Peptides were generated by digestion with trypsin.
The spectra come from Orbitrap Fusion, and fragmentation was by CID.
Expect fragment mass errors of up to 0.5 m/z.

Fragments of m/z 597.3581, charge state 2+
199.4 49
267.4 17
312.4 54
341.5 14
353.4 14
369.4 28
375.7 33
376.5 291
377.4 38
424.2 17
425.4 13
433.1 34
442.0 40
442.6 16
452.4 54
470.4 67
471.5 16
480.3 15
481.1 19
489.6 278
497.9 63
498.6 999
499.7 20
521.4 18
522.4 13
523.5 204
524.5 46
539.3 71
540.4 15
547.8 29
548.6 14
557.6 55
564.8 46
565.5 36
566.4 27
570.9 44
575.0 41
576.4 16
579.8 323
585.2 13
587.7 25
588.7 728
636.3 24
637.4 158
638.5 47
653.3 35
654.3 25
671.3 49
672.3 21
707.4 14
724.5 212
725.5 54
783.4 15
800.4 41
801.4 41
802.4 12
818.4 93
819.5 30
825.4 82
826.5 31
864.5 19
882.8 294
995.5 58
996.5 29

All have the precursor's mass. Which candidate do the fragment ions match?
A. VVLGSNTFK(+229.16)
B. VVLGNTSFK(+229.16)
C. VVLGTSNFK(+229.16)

Option C: VVLGTSNFK(+229.16). Per candidate, the matched b and y ions number 13 for A, 13 for B and 17 for C.

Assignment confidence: 99%
Labelled peaks: b(2) 199.4, b(3) 312.4, b(4) 369.4, y(1) 376.5, y(1) 13C 377.4, y(6)(2+) 442.0, b(5)-18 452.4, b(5) 470.4, b(5) 13C 471.5, y(7)-18(2+) 489.6, y(7)(2+) 498.6, y(2) 523.5, y(2) 13C 524.5, b(6)-18 539.3, b(6)-18 13C 540.4, b(6) 557.6, prec-18(2+) 588.7, y(3) 637.4, y(3) 13C 638.5, b(7)-18 653.3, b(7) 671.3, b(7) 13C 672.3, y(4) 724.5, y(4) 13C 725.5, b(8)-18 800.4, b(8) 818.4, b(8) 13C 819.5, y(5) 825.4, y(5) 13C 826.5, y(6) 882.8, y(7) 995.5, y(7) 13C 996.5